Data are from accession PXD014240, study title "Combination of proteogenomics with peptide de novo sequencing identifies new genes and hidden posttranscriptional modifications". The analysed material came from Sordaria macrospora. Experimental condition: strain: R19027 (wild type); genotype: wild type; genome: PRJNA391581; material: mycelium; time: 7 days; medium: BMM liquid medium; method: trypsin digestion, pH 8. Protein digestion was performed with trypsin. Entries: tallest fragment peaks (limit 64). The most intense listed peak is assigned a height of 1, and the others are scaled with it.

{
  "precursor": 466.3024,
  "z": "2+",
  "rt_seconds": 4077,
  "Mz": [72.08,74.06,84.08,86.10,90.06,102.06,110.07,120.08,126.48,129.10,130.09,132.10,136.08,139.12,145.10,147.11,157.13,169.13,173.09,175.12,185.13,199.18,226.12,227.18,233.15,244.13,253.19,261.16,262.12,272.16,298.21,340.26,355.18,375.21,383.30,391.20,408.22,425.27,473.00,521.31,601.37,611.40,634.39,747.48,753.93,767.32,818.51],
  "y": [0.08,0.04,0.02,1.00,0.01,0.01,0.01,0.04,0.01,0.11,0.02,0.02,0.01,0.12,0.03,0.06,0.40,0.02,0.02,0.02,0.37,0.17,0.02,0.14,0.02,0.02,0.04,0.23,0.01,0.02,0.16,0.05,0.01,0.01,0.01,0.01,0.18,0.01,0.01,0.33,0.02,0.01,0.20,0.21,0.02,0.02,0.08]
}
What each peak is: 147.11 y1 +K, 261.16 y2 +N, 408.22 y3 +F, 521.31 y4 +L, 634.39 y5 +I, 747.48 y6 +L, 818.51 y7 +A, 185.13 b2 +LA, 298.21 b3 +L, 129.10 y1-H2O, 130.09 y1-NH3, 244.13 y2-NH3, 391.20 y3-NH3, 157.13 a2, 199.18 int. LI-CO, 227.18 int. LI, 262.12 int. FN, 340.26 int. LIL, 84.08 immonium K-NH3, 86.10 immonium L/I, 120.08 immonium F
First choice: LALILFNK 0.99
Molecular formula: C46H78N10O10
Precursor error: +0.0 ppm
Share of listed intensity explained: 86%
Residues the ladder does not order: none